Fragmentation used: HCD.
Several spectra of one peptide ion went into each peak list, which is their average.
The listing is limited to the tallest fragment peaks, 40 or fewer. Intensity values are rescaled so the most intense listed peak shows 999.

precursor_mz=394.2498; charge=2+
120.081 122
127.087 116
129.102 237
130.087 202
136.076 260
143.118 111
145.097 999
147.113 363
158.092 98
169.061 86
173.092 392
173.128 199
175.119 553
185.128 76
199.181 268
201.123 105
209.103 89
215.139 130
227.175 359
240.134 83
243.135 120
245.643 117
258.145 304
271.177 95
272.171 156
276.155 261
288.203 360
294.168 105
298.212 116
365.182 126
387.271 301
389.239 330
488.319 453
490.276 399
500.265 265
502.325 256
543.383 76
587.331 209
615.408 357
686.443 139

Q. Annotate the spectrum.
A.
m/z 147.113: y1 +K
m/z 276.155: y2 +E
m/z 389.239: y3 +L
m/z 502.325: y4 +L
m/z 615.408: y5 +L
m/z 686.443: y6 +A
m/z 173.092: b2 +TA
m/z 129.102: y1-H2O
m/z 130.087: y1-NH3
m/z 258.145: y2-H2O
m/z 145.097: a2
m/z 298.212: internal ALL

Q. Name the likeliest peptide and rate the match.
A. TALLLEK
Conf.: 0.99

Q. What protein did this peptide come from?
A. Replication restart protein PriC (priC, P23862), residues 3 to 9.